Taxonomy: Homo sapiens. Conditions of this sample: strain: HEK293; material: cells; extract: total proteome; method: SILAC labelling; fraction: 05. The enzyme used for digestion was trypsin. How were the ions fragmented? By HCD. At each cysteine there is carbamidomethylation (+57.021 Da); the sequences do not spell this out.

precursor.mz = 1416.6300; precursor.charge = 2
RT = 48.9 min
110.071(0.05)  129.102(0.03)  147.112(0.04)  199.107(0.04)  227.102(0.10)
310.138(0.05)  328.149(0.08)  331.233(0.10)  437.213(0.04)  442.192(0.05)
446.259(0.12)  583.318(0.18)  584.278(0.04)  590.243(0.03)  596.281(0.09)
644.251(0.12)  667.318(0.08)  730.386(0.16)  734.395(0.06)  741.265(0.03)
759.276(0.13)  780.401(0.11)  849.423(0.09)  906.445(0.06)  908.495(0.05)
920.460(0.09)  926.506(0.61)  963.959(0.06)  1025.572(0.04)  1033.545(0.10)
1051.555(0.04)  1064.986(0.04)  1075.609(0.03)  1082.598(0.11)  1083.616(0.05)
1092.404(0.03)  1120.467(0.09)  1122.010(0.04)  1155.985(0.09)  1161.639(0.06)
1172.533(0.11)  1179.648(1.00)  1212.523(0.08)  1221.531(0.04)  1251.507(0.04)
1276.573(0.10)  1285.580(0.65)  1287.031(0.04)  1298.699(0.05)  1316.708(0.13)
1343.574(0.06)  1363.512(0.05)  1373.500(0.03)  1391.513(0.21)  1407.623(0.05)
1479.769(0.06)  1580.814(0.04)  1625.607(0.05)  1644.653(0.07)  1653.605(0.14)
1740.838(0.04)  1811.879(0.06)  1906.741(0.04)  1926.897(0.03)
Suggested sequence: FDPETNSDDACTYHPGVPVFHDALK
P(correct): 0.99
Modifications: only the fixed ones; Monoisotopic mass: 2831.2497 Da; Organism: Homo sapiens; Neutral mass: 2831.245 Da; Order taken from the database: F1-D2, P3-E4, S7-D8, P18-V19
Labelled peaks:
1179.65 → y11
1285.58 → y23^2+
926.51 → y8
583.32 → y5
730.39 → y6
1653.61 → b14
1316.71 → y12
446.26 → y4
644.25 → int PETNSD
1082.60 → y10
1172.53 → y21^2+
331.23 → y3
1276.57 → y23-H2O^2+
227.10 → int PE
596.28 → int PVFHD
328.15 → int PET
667.32 → int PVFHDA
1161.64 → y11-H2O
1479.77 → y13
1811.88 → y16
906.45 → y16^2+
1343.57 → b24^2+
963.96 → y17^2+
1625.61 → a14
1298.70 → y12-H2O
908.50 → y8-H2O
1407.62 → prec-H2O^2+
310.14 → int PET-H2O
110.07 → imm(H)
442.19 → int PETN
437.21 → int HDAL
1122.01 → y20^2+
1906.74 → b17
147.11 → y1
1025.57 → y9
1580.81 → y14
199.11 → int PE-CO
1740.84 → y15
1064.99 → y19^2+
1251.51 → b22^2+
1287.03 → b23^2+
1926.90 → y17
590.24 → b5
1092.40 → b10
129.10 → y1-H2O